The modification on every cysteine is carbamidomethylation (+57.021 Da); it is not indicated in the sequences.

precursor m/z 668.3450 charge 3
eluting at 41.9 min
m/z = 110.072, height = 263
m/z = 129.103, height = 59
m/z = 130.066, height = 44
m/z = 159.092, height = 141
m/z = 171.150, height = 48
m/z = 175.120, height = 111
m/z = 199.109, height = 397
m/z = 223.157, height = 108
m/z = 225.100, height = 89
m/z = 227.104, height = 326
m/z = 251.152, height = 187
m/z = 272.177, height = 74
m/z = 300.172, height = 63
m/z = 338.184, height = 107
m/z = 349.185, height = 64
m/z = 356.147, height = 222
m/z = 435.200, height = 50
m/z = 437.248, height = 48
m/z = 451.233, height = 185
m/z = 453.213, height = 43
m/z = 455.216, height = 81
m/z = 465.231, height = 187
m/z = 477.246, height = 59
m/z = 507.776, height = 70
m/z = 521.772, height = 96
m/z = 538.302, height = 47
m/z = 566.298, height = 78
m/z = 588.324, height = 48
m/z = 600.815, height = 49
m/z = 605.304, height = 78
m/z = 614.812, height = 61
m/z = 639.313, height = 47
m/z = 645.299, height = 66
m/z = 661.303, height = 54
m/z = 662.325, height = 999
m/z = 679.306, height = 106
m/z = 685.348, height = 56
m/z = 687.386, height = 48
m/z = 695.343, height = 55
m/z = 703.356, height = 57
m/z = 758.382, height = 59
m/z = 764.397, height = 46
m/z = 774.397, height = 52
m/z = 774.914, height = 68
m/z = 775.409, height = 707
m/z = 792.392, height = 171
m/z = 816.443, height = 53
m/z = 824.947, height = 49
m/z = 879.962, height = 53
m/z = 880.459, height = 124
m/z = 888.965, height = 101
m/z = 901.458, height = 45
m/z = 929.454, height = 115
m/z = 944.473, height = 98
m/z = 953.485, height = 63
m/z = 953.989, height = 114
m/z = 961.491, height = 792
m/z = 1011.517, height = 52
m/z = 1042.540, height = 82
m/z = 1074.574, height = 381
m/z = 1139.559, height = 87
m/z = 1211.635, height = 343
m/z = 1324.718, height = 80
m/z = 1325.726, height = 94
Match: PEEVSHLHLWIGQQSSR (99%)
Formula: C88H135N27O27
Calculated mass: 2002.0021 Da
Precursor error: +5.5 ppm
Share of listed intensity explained: 84%
Species: Homo sapiens
Neutral mass: 2002.013 Da
Residues the ladder does not order: S5-H6
Fragment annotation:
ion	m/z
y1	175.120
y3	349.185
y4	477.246
y5	605.304
y6	662.325
y7	775.409
y8	961.491
y9	1074.574
y10	1211.635
y11	1324.718
y13++	774.914
y15++	888.965
y16++	953.485
b2	227.104
b3	356.147
b4	455.216
b6	679.306
b7	792.392
b8	929.454
b8++	465.231
b9	1042.540
b9++	521.772
b10++	614.812
y6-NH3	645.299
y7-NH3	758.382
y15-H2O++	879.962
y15-NH3++	880.459
b6-H2O	661.303
a2	199.109
a7	764.397
a8	901.458
internal HL-CO	223.157
internal SH	225.100
internal HL	251.152
internal LW-CO	272.177
internal LW	300.172
internal SHL	338.184
internal EVSH	453.213
immonium H	110.072
immonium W	159.092
y16++ isotope	953.989
y11 isotope	1325.726

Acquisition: The specimen is from Homo sapiens. Fragmentation by HCD.